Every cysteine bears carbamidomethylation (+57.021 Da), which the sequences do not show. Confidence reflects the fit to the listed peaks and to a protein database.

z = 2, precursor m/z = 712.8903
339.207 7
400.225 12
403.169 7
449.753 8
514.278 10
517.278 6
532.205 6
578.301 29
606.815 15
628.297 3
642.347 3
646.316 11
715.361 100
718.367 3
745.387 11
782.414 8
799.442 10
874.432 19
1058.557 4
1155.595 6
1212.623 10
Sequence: LVGPK[Propionyl]EVEVGGER [90%]
PTMs: propionylation on K5 | Elemental formula: C62H105N17O21 | Precursor error: -0.7 ppm | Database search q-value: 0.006
Assigned peaks: 517.278 y5, 646.316 y6, 745.387 y7, 874.432 y8, 1058.557 y9, 1155.595 y10, 578.301 y10^2, 1212.623 y11, 606.815 y11^2, 628.297 y6-18

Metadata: Digestion: trypsin.